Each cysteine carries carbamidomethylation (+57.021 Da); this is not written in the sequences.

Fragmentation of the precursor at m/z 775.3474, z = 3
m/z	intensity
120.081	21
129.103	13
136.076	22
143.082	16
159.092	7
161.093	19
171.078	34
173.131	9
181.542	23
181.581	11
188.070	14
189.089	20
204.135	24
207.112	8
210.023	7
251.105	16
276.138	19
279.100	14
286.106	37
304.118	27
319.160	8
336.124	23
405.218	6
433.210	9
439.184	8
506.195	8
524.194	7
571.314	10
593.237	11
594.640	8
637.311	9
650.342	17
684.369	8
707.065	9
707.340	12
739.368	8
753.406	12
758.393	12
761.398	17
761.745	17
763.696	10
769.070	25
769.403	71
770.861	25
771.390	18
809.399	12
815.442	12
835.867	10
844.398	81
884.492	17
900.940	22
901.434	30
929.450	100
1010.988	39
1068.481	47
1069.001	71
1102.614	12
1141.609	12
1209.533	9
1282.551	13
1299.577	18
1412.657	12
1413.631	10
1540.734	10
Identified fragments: {"204.135": "y_2 +GK", "319.160": "y_3 +D", "433.210": "y_4 +N", "593.237": "y_5 +C", "1299.577": "y_10", "1412.657": "y_11 +I", "1540.734": "y_12 +Q", "770.861": "y_12++", "844.398": "y_13++ +F", "900.940": "y_14++ +I", "929.450": "y_15++ +G", "1010.988": "y_16++ +Y", "1068.481": "y_17++ +D", "189.089": "b_2 +ST", "304.118": "b_3 +D", "129.103": "y_1-H2O", "1282.551": "y_10-NH3", "835.867": "y_13-NH3++", "171.078": "b_2-H2O", "286.106": "b_3-H2O", "506.195": "b_5-H2O", "161.093": "a_2", "251.105": "internal-DY-CO", "276.138": "internal-FQ", "279.100": "internal-DY", "336.124": "internal-DYG", "120.081": "imm F", "136.076": "imm Y", "159.092": "imm W", "901.434": "y_14++ M+1"}
Candidates, best first: {"STDYGIFQINSRYWCNDGK": "99%"}
Formula: C102H146N28O33S
Monoisotopic mass: 2323.0328 Da
Share of listed intensity explained: 58%
Bonds covered: 12 of 18
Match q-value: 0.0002
Source protein: Lysozyme C (LYZ, P61626)
Organism: Homo sapiens
Measured neutral mass: 2323.020 Da

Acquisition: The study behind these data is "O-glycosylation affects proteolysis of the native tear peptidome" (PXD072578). Derived from Homo sapiens. No protease was added before measurement. Fragment spectra were generated by HCD and measured on Orbitrap Eclipse.